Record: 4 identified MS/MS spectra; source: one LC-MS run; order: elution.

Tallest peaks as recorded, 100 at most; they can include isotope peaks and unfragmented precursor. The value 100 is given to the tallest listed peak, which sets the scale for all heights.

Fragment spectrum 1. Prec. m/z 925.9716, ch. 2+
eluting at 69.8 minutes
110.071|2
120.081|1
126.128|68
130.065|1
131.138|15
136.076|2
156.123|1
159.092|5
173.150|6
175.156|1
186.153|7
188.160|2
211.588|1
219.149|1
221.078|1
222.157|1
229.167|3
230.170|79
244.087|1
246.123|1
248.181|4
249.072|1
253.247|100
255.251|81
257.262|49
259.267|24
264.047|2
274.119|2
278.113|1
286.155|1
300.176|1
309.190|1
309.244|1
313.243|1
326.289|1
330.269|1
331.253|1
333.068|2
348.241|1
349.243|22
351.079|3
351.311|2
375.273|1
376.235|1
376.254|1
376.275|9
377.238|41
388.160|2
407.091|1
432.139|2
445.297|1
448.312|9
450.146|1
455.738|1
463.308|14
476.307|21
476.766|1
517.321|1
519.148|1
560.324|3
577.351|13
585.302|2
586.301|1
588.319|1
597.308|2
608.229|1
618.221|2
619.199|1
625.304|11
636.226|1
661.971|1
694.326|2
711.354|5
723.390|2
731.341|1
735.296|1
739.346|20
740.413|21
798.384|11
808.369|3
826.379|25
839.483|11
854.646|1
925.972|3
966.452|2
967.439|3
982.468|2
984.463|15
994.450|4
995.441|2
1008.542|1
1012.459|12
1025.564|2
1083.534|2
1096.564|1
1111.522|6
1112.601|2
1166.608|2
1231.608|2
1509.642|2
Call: [+229.1629]-FVC[+45.9877]NSWVYNSK[+229.1629]
ID confidence: 0.90
Assigned peaks: imm(F) = 120.081, reporter ion = 126.128, reporter ion = 131.138, imm(Y) = 136.076, imm(W) = 159.092, cleaved tag = 230.170, internal C[+45.9877]NS-H2O = 333.068, a1+ = 349.243, internal C[+45.9877]NS = 351.079, y1+ = 376.275, b1+ = 377.238, internal NSW = 388.160, y2-H2O+ = 445.297, a2+ = 448.312, internal VC[+45.9877]NS = 450.146, y2+ = 463.308, b2+ = 476.307, y3-NH3+ = 560.324, y3+ = 577.351, a3+ = 597.308, b3+ = 625.304, a4+ = 711.354, y4-NH3+ = 723.390, b4+ = 739.346, y4+ = 740.413, a5+ = 798.384, b5-H2O+ = 808.369, b5+ = 826.379, y5+ = 839.483, p++ = 925.972, a6+ = 984.463, b6-H2O+ = 994.450, b6-NH3+ = 995.441, y6-NH3+ = 1008.542, b6+ = 1012.459, y6+ = 1025.564, a7+ = 1083.534, b7+ = 1111.522, y7+ = 1112.601

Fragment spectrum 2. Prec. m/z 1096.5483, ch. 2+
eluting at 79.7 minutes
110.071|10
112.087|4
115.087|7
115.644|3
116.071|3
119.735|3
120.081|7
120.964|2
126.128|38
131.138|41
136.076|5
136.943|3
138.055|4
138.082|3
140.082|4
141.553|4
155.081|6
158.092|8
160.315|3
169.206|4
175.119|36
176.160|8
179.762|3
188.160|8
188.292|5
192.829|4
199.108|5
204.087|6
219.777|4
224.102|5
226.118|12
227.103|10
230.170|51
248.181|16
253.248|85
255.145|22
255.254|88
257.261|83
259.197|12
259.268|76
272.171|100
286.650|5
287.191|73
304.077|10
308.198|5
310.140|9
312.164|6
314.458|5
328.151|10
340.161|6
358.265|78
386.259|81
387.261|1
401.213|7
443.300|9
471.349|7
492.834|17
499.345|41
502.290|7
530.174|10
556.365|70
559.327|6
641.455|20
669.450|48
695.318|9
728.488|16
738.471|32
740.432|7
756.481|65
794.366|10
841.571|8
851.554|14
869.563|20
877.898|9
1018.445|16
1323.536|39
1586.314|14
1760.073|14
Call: [+229.1629]-GVLGLSLPGC[+45.9877]PETYEEPR
ID confidence: 0.90
Assigned peaks: imm(R-NH3) = 112.087, reporter ion = 126.128, reporter ion = 131.138, imm(Y) = 136.076, internal PG = 155.081, y1-NH3+ = 158.092, y1+ = 175.119, internal PE-CO = 199.108, internal PE = 227.103, cleaved tag = 230.170, y2-NH3+ = 255.145, a1+ = 259.197, y2+ = 272.171, b1+ = 287.191, internal PGC[+45.9877] = 304.077, internal PET-H2O = 310.140, internal PET = 328.151, a2+ = 358.265, b2+ = 386.259, b2+ M+1 = 387.261, y3+ = 401.213, a3+ = 471.349, b3+ = 499.345, internal PGC[+45.9877]PE = 530.174, b4+ = 556.365, a5+ = 641.455, b5+ = 669.450, a6+ = 728.488, b6-H2O+ = 738.471, b6+ = 756.481, y6+ = 794.366, a7+ = 841.571, b7-H2O+ = 851.554, b7+ = 869.563, y11+ = 1323.536

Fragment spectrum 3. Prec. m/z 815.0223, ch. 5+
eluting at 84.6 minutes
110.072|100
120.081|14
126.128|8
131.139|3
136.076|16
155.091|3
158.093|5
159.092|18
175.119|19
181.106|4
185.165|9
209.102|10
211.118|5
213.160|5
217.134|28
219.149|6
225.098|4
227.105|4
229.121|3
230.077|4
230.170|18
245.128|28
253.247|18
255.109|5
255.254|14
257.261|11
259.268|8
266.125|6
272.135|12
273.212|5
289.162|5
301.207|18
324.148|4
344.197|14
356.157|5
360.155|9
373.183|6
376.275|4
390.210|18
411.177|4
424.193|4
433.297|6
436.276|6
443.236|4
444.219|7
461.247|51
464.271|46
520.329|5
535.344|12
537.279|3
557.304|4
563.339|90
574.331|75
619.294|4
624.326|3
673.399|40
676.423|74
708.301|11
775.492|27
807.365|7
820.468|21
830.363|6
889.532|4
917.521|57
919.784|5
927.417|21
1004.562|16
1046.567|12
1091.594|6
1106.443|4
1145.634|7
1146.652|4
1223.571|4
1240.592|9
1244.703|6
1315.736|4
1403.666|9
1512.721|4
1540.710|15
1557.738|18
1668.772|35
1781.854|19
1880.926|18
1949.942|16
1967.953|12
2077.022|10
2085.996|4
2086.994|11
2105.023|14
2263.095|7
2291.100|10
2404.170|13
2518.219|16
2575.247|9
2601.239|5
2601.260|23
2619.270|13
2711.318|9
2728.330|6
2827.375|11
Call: [+229.1629]-AYVIVNDSC[+45.9877]YHQLVSHWLNTHAVVEPFVIATNR
ID confidence: 0.90
Assigned peaks: imm(H) = 110.072, imm(F) = 120.081, reporter ion = 126.128, reporter ion = 131.139, imm(Y) = 136.076, y1-NH3+ = 158.093, imm(W) = 159.092, y1+ = 175.119, internal VI-CO = 185.165, internal HA = 209.102, internal VI = 213.160, internal PF-CO = 217.134, internal SH = 225.098, internal EP = 227.105, internal ND = 230.077, cleaved tag = 230.170, internal PF = 245.128, internal HQ = 266.125, y2-NH3+ = 272.135, a1+ = 273.212, y2+ = 289.162, b1+ = 301.207, internal HW = 324.148, internal PFV = 344.197, y3-NH3+ = 373.183, y3+ = 390.210, internal SHW = 411.177, internal NTHA = 424.193, a2+ = 436.276, y4-H2O+ = 443.236, y4-NH3+ = 444.219, y4+ = 461.247, b2+ = 464.271, a3+ = 535.344, y5-NH3+ = 557.304, b3+ = 563.339, y5+ = 574.331, y6+ = 673.399, b4+ = 676.423, b5+ = 775.492, y7+ = 820.468, b6+ = 889.532, y8+ = 917.521, b7+ = 1004.562, y9+ = 1046.567, b8+ = 1091.594, y10+ = 1145.634, b9-NH3+ = 1223.571, b9+ = 1240.592, y11+ = 1244.703, y12+ = 1315.736, b10+ = 1403.666, a11+ = 1512.721, b11+ = 1540.710, b12+ = 1668.772, b13+ = 1781.854, b14+ = 1880.926, b15-H2O+ = 1949.942, b15+ = 1967.953, a16+ = 2077.022, b16-H2O+ = 2086.994, b16+ = 2105.023, a17+ = 2263.095, b17+ = 2291.100, b18+ = 2404.170, b19+ = 2518.219, b20-H2O+ = 2601.260, b20+ = 2619.270, b22+ = 2827.375

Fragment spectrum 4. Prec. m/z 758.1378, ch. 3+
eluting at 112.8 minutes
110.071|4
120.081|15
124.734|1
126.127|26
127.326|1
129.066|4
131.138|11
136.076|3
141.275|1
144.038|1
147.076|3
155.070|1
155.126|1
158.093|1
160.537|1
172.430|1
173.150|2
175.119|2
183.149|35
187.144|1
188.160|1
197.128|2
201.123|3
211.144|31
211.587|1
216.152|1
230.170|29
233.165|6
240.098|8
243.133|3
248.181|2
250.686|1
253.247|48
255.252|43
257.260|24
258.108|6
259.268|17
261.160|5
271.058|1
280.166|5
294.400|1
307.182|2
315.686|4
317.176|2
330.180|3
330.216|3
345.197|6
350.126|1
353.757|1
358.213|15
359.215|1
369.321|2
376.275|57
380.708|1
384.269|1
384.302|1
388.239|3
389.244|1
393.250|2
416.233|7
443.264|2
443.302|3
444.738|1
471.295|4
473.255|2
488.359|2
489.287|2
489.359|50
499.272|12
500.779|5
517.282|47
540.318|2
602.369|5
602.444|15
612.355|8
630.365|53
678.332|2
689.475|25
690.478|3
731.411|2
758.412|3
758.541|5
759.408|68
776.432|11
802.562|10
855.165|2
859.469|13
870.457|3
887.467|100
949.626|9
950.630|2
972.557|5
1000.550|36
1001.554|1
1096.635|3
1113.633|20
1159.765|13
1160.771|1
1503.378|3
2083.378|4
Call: (+229.16)-DATIEQLLPIFLSLLK(+229.16)
ID confidence: 0.99
Assigned peaks: imm(F) = 120.081, reporter ion = 126.127, reporter ion = 131.138, internal LP-CO = 183.149, internal LS = 201.123, internal LP = 211.144, cleaved tag = 230.170, internal IF-CO = 233.165, internal EQ-H2O = 240.098, internal IE = 243.133, internal EQ = 258.108, internal IF = 261.160, b1+ = 345.197, internal PIF = 358.213, internal PIF M+1 = 359.215, y1+ = 376.275, a2+ = 388.239, a2+ M+1 = 389.244, b2+ = 416.233, internal LPIF = 471.295, a3+ = 489.287, y2+ = 489.359, b3-H2O+ = 499.272, b3+ = 517.282, a4+ = 602.369, y3+ = 602.444, b4-H2O+ = 612.355, b4+ = 630.365, y4+ = 689.475, y4+ M+1 = 690.478, y5+ = 802.562, a6+ = 859.469, b6+ = 887.467, y6+ = 949.626, y6+ M+1 = 950.630, a7+ = 972.557, b7+ = 1000.550, b7+ M+1 = 1001.554, b8+ = 1113.633, y8+ = 1159.765, y8+ M+1 = 1160.771

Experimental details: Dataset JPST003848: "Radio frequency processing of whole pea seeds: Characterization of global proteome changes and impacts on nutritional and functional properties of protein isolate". Sample species: Lathyrus oleraceus subsp. oleraceus. Sample conditions: material: seed protein isolate. Cleaved with trypsin. Mass spectrometer used: Q Exactive.